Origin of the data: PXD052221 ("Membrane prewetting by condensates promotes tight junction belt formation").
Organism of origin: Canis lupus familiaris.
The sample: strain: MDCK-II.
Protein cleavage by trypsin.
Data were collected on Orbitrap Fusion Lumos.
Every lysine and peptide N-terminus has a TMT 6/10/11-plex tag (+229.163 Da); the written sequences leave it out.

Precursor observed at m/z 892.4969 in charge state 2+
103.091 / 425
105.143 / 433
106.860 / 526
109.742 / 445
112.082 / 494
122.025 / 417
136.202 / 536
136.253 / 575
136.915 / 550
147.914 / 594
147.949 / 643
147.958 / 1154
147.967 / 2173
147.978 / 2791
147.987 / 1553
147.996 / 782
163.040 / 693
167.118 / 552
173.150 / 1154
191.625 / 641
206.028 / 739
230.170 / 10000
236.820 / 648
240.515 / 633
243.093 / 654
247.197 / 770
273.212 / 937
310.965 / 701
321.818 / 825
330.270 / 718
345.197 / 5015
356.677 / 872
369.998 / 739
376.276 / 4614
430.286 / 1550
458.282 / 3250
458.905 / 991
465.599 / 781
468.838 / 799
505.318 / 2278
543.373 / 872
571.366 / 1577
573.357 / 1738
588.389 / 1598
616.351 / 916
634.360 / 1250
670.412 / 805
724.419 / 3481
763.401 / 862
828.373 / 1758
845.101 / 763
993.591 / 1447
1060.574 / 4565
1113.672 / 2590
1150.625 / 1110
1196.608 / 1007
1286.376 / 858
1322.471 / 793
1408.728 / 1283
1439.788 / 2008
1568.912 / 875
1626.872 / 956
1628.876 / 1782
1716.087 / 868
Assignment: DLLH[+15.9949]PSLEEEK, highly likely, 90%
Elemental formula: C73[13C]8H132N16[15N]2O26
Intensity explained: 49%
Bonds covered: 8 of 10
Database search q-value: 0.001
Measured neutral mass: 1782.979 Da
Order not shown by the fragments: P5-L7
Fragment ions: 376.276 is y1, 505.318 is y2, 634.360 is y3, 763.401 is y4, 1060.574 is y7, 1439.788 is y10, 345.197 is b1, 458.282 is b2, 571.366 is b3, 724.419 is b4, 1150.625 is b8, 616.351 is y3-H2O, 1196.608 is y8-NH3, 430.286 is a2, 543.373 is a3, 230.170 is whole tag